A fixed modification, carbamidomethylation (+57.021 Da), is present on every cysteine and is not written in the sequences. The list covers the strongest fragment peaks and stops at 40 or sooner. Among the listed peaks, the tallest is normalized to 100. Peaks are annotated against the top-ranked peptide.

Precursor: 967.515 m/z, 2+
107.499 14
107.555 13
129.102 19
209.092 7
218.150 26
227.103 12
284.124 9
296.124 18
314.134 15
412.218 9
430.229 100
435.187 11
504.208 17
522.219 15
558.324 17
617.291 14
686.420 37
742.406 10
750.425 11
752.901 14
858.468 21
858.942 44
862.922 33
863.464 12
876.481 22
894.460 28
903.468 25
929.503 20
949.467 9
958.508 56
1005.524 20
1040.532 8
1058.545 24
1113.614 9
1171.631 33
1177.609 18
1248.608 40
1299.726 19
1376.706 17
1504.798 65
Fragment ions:
y2	218.150
y4	430.229
y5	558.324
y6	686.420
y8	858.468
y9	929.503
y10	1058.545
y11	1171.631
y12	1299.726
y14++	750.425
y16++	863.464
b2	209.092
b4	435.187
b5	522.219
b8	876.481
b9	1005.524
b12	1248.608
b13	1376.706
b14	1504.798
b14++	752.901
b16++	858.942
b17++	894.460
y1-H2O	129.102
y4-H2O	412.218
y10-H2O	1040.532
b5-H2O	504.208
b6-H2O	617.291
parent-H2O++	958.508
internal PE	227.103
internal PDA	284.124
internal PES-H2O	296.124
internal PES	314.134
ID: (-17.03)-QPPESLKLEAGDKKPDAK
Conf.: 0.99
Molecular formula: C85H140N22O29; Calculated monoisotopic mass: 1933.0157 Da; Backbone bonds with an ion: 13 of 17; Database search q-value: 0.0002; Taxon: Homo sapiens; Order not shown by the fragments: Q1-P2, P3-E4, G11-D12, P15-D16

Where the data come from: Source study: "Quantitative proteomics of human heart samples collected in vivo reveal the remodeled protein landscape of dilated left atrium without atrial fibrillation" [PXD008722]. Organism: Homo sapiens. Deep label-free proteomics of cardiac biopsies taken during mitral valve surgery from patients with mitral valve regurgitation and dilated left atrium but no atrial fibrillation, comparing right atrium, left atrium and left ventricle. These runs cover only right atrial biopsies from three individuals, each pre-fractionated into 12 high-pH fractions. Experimental condition: material: right atrium biopsy; clinical group: mitral valve regurgitation; fraction: 11. Peptides were generated by digestion with trypsin. These are HCD spectra acquired on Q Exactive.